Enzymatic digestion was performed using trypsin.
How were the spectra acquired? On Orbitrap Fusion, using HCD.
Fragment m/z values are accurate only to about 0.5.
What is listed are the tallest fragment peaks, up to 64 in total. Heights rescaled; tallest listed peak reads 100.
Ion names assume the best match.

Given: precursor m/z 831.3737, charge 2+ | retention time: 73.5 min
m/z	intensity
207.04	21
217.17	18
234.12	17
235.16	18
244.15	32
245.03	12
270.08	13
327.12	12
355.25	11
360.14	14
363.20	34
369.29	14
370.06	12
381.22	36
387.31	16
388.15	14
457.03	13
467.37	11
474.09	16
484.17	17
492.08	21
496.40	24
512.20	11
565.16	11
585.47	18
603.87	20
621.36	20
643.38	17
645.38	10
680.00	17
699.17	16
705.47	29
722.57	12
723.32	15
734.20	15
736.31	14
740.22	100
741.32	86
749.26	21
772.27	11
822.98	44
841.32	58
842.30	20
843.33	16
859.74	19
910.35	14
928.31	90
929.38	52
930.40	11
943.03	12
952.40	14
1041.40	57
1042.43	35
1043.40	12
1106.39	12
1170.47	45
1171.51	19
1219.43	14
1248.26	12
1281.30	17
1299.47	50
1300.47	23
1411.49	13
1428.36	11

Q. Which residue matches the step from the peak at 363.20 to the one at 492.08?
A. Measured gap 128.88 versus residue mass 129.04: a match to glutamate (E).

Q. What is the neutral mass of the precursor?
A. 1660.733 Da, obtained as 2 × (m/z − 1.00728).

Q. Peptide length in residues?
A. It contains 14 residues.

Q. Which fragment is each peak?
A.
mz,ion
234.12,y2 +SK
381.22,y3 +F
496.40,y4 +D
643.38,y5 +F
740.22,y6 +P
841.32,y7 +T
928.31,y8 +S
1041.40,y9 +L
1170.47,y10 +E
1299.47,y11 +E
235.16,b2 +M[Oxidation]S
363.20,b3 +Q
492.08,b4 +E
621.36,b5 +E
734.20,b6 +L
1281.30,b11
1428.36,b12 +F
723.32,y6-NH3
910.35,y8-H2O
474.09,b4-H2O
1411.49,b12-NH3
207.04,a2
217.17,b2-H2O or y2-NH3
842.30,y7 13C
929.38,y8 13C
1042.43,y9 13C
1171.51,y10 13C
1300.47,y11 13C

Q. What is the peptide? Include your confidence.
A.
1. M[Oxidation]SQEELSTPFDFSK (99%)

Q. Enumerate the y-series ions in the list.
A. y2, y3, y4, y5, y6, y7, y8, y9, y10 and y11.